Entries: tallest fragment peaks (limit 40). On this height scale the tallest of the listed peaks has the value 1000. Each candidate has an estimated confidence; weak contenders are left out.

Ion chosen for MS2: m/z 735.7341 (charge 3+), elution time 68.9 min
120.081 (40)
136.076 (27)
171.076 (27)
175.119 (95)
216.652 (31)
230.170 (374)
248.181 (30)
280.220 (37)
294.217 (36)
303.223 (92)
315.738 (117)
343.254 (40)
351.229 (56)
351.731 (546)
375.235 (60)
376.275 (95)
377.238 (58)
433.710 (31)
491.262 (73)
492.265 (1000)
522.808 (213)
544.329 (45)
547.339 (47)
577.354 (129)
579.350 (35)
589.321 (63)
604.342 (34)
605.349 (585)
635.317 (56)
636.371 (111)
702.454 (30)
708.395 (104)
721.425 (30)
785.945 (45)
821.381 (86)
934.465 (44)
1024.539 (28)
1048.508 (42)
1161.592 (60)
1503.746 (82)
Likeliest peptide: (tmt)-K(tmt)N(deam)LNDLNLGEMESLR
Chance of being right: 0.99
Formula: C88[13C]8H163N23[15N]2O31S; Monoisotopic mass: 2204.1877 Da; Bonds covered: 10 of 14; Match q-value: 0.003; Protein: Hemocyanin type 1 (A0A7R6RYX0); Protein positions: 1277-1291; Measured neutral mass: 2204.180 Da; Order not shown by the fragments: L3-D5, M11-E12, S13-L14
Peaks accounted for: y1 175.119 | cleaved tag 230.170 | b1^2+ 294.217 | b2^2+ 351.731 | y3 375.235 | b5^2+ 522.808 | b6^2+ 579.350 | y5 635.317 | b7^2+ 636.371 | b2 702.454 | b9^2+ 721.425 | b10^2+ 785.945 | y7 821.381 | y8 934.465 | y9 1048.508 | y10 1161.592 | y13 1503.746

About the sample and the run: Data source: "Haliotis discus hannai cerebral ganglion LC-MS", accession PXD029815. This sample is of Haliotis discus hannai origin. The proteins underwent trypsin digestion. Fragmentation was carried out by HCD, with LTQ FT as the instrument.